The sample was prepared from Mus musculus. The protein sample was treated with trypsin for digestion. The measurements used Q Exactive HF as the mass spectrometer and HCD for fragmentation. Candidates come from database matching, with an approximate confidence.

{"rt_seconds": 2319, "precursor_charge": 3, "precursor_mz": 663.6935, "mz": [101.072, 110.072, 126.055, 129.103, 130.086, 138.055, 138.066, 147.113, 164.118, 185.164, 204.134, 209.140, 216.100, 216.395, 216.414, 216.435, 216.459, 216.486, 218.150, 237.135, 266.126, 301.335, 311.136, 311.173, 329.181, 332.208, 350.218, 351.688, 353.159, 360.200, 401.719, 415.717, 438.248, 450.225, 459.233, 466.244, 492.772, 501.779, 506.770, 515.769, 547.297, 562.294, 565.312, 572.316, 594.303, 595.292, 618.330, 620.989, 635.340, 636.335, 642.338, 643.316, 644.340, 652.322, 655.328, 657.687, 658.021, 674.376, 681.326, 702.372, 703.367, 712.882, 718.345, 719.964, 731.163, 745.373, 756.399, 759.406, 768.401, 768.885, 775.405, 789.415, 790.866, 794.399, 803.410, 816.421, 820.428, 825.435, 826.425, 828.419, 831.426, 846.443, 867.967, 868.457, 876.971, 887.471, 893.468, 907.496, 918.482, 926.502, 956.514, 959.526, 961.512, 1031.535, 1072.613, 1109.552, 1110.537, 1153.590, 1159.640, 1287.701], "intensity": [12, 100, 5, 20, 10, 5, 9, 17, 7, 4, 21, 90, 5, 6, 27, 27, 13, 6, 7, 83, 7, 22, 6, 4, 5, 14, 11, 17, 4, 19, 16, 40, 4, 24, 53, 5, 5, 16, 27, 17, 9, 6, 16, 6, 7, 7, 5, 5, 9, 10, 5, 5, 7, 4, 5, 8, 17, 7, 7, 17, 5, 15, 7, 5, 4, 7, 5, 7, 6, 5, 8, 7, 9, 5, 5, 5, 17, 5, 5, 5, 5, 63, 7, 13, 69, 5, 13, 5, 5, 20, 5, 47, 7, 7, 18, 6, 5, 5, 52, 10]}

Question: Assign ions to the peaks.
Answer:
147.113,y1
204.134,y2
562.294,y5
789.415,y7
846.443,y8
959.526,y9
1072.613,y10
1159.640,y11
1287.701,y12
712.882,y13++
820.428,y15++
876.971,y16++
926.502,y17++
237.135,b2
350.218,b3
565.312,b5
702.372,b6
351.688,b6++
415.717,b7++
459.233,b8++
515.769,b9++
572.316,b10++
893.468,b16++
129.103,y1-H2O
130.086,y1-NH3
768.401,y14-NH3++
867.967,y16-H2O++
868.457,y16-NH3++
332.208,b3-H2O
547.297,b5-H2O
450.225,b8-H2O++
506.770,b9-H2O++
209.140,a2
674.376,a6
657.687,precursor-H2O+++
658.021,precursor-NH3+++
216.100,internal SQ
266.126,internal QH
311.173,internal ISQ-H2O
329.181,internal ISQ
353.159,internal SQH
466.244,internal ISQH
101.072,imm(Q)
110.072,imm(H)

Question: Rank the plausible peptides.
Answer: HVISQHQSLLGNIRSDGK (0.99)

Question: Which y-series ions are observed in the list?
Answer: y1, y2, y5, y7, y8, y9, y10, y11, y12, y13, y15, y16 and y17.

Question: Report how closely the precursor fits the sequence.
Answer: Error +1.8 ppm vs. calculated m/z 663.6923.